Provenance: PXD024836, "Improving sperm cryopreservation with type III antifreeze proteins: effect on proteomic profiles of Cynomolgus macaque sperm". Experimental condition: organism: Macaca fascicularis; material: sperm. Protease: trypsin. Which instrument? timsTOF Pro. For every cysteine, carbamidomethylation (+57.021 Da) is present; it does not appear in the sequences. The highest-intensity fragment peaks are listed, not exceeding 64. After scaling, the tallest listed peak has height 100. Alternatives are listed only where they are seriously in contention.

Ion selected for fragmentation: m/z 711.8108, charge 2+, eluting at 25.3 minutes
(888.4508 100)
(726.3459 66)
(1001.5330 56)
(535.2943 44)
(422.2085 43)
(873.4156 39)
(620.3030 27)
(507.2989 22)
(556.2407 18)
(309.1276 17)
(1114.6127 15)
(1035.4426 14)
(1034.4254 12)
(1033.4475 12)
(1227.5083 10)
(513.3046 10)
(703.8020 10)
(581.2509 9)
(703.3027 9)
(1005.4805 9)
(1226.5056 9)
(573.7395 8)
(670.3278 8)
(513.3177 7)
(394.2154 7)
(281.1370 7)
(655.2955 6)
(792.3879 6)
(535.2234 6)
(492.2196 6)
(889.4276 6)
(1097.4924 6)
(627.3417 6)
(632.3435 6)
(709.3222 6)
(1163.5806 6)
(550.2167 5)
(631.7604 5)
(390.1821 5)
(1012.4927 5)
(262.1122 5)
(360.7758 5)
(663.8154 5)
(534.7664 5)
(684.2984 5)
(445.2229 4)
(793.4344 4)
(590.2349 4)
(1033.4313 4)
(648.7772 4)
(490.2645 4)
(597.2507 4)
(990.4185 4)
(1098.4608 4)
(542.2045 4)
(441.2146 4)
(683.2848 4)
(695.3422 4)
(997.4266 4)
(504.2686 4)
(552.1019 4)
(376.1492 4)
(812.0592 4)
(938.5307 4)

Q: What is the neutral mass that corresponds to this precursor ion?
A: 1421.607 Da, found by subtracting 1.00728 from the m/z and multiplying the difference by 2.

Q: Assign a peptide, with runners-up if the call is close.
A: GGFQCFGLDEHR (very high)

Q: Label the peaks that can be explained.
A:
y3 441.2146
y4 556.2407
y6 726.3459
y7 873.4156
y8 1033.4475
y9++ 581.2509
y11++ 683.2848
b3 262.1122
b4 390.1821
b5 550.2167
y6-NH3 709.3222
p-NH3++ 703.3027
p-NH3++ iso1 703.8020
Looks chimeric with: GGGHILPYDQPLR (2+), giving b4 309.1276, b5 422.2085, b6 535.2943, b7 632.3435, y7 888.4508, y8 1001.5330, y9 1114.6127